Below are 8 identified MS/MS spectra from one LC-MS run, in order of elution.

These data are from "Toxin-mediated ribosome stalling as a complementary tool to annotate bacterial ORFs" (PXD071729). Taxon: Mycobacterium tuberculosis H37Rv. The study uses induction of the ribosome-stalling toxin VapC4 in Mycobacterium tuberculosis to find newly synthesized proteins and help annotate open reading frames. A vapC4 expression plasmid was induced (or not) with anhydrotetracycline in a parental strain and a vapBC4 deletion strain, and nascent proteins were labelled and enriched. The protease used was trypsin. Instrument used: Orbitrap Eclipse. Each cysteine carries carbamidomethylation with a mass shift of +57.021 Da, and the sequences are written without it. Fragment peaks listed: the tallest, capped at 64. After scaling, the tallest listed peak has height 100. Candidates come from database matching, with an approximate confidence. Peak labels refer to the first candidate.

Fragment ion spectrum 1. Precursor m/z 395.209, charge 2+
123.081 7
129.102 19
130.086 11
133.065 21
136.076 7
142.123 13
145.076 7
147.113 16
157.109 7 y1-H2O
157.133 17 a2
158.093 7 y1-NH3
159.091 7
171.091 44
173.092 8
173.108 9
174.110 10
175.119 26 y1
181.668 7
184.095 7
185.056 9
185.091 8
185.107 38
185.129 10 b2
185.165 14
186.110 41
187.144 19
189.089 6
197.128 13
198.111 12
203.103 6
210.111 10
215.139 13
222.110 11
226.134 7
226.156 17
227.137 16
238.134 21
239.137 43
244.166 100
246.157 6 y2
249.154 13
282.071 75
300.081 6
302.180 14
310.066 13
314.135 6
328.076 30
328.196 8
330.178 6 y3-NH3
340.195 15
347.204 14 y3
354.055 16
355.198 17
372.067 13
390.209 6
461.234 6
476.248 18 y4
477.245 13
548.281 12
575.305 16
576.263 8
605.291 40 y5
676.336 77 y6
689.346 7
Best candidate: IAEETAR
Confidence in the match: 99%
Also possible: none in contention

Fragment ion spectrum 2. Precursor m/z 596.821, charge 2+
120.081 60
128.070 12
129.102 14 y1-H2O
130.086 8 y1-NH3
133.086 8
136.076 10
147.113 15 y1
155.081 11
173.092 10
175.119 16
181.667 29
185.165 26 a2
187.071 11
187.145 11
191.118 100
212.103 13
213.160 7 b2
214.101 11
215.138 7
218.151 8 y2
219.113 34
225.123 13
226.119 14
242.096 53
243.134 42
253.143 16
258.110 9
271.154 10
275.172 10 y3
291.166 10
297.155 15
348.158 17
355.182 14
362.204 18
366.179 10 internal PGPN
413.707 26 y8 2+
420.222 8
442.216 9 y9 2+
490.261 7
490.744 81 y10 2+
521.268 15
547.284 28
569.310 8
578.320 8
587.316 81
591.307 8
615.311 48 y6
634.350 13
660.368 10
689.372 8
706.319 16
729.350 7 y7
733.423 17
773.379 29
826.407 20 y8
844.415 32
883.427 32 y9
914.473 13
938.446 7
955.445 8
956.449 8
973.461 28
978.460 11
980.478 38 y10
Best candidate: IVPGPNPQDGAK
Confidence in the match: 99%
Also possible: none in contention
Apparently also in the isolation window: AFEAGEPQASGK, charge 2, m/z 596.29; its peaks: 219.113 is b2 | 291.166 is y3 | 348.158 is b3 | 362.204 is y4 | 490.261 is y5 | 587.316 is y6 | 773.379 is y8 | 844.415 is y9 | 973.461 is y10

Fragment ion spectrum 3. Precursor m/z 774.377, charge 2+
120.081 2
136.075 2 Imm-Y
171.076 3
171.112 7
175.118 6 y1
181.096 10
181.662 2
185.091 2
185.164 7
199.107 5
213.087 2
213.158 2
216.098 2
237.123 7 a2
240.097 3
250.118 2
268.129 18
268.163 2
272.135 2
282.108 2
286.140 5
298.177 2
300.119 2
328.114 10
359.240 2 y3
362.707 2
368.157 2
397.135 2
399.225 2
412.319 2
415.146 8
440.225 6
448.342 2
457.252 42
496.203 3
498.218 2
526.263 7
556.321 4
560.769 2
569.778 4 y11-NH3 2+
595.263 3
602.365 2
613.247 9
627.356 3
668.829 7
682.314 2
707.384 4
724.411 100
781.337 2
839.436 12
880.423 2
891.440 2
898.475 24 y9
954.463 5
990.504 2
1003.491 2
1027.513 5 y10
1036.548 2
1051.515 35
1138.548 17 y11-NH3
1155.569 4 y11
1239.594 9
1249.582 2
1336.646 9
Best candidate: TYQQEPGNAAEALR
Confidence in the match: 90%
Also possible: none in contention
Apparently also in the isolation window: LVPTSPDDPAVPANR, charge 2, m/z 774.90; its peaks: 213.158 is b2 | 457.252 is y4 | 556.321 is y5 | 627.356 is y6 | 724.411 is y7 | 839.436 is y8 | 954.463 is y9 | 1051.515 is y10 | 1239.594 is y12 | 1336.646 is y13

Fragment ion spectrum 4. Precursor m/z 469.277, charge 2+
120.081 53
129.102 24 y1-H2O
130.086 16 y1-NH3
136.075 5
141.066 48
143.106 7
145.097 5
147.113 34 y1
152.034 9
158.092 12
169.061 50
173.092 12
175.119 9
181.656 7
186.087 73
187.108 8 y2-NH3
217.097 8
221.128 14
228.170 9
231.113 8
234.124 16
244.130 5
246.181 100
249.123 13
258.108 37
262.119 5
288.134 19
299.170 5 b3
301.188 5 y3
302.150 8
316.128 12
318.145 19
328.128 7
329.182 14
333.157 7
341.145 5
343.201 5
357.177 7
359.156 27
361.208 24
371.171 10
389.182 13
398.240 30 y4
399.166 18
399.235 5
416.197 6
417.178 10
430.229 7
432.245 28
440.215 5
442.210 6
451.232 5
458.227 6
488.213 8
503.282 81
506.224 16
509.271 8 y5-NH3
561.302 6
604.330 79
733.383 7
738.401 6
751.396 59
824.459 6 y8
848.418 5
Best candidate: LGQIQPPGK
Confidence in the match: 90%
Also possible: none in contention
Apparently also in the isolation window: ANFTAADVK, charge 2, m/z 468.74; its peaks: 186.087 is b2 | 246.181 is y2 | 333.157 is b3 | 361.208 is y3 | 432.245 is y4 | 503.282 is y5 | 604.330 is y6 | 751.396 is y7

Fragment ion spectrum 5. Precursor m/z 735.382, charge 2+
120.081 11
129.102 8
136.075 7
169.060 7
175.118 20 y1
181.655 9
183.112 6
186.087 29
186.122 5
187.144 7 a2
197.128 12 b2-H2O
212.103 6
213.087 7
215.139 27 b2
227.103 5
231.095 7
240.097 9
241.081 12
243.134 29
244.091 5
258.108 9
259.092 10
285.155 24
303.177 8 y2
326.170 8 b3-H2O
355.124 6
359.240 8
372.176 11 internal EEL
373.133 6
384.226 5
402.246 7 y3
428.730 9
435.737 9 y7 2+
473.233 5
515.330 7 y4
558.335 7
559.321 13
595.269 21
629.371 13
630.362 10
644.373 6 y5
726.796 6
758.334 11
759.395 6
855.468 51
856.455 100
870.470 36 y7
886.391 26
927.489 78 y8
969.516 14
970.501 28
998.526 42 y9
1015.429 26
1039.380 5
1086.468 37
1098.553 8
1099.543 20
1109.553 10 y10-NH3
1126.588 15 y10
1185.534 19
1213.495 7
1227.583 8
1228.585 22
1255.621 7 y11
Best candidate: LTEQAGPEELVQR
Confidence in the match: 99%
Also possible: none in contention
Apparently also in the isolation window: ANVVAEGAYPYCR, charge 2, m/z 735.34; its peaks: 186.087 is b2 | 285.155 is b3 | 384.226 is b4 | 595.269 is y4 | 886.391 is y7 | 1015.429 is y8 | 1086.468 is y9 | 1185.534 is y10

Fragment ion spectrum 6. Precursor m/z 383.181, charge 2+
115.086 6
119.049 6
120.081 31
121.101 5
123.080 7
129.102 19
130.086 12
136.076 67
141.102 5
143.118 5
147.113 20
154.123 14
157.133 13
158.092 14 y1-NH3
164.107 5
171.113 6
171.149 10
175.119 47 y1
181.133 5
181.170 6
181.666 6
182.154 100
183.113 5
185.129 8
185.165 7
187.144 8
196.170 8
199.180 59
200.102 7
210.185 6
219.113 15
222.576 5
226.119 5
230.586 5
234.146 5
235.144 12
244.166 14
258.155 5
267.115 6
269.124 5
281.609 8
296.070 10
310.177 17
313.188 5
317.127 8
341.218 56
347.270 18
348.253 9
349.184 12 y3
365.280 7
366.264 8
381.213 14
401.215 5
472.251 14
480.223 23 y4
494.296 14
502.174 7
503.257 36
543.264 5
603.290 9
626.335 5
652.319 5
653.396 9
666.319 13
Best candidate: DGLMSSR
Confidence in the match: 90%
Also possible: none in contention

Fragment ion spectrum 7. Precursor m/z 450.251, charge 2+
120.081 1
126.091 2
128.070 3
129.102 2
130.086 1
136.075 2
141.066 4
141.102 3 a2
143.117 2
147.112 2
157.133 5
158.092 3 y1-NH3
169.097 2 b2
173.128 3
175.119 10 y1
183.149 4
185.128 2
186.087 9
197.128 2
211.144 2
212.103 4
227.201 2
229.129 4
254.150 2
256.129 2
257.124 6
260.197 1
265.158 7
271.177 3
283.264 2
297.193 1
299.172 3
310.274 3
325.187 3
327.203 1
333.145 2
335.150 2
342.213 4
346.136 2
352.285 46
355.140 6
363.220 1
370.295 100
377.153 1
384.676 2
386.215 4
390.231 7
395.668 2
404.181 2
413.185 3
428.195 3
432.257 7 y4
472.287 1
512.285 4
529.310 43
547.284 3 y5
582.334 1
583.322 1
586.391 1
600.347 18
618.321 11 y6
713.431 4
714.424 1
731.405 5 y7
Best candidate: APIADVTGR
Confidence in the match: 90%
Also possible: none in contention
Apparently also in the isolation window: GGALAPGTVR, charge 2, m/z 449.76; its peaks: 186.087 is b3 | 299.172 is b4 | 529.310 is y5 | 600.347 is y6 | 713.431 is y7

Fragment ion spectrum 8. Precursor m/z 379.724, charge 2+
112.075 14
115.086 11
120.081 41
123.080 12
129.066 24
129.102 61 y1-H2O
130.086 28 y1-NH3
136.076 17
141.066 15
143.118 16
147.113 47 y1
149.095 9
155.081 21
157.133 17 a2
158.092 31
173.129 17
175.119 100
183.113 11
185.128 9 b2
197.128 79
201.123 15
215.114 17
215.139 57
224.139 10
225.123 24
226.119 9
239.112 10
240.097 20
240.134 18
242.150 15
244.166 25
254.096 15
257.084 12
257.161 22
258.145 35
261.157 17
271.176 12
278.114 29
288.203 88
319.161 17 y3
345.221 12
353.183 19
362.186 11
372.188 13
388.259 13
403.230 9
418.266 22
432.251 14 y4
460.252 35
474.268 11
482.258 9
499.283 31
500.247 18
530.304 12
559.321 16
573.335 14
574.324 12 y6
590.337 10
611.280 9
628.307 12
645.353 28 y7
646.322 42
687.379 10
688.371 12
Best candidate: LAAAIGDK
Confidence in the match: 90%
Also possible: none in contention
Apparently also in the isolation window: AGAVGDLR, charge 2, m/z 379.71; its peaks: 129.066 is b2 | 175.119 is y1 | 288.203 is y2 | 403.230 is y3 | 460.252 is y4 | 559.321 is y5 | 687.379 is y7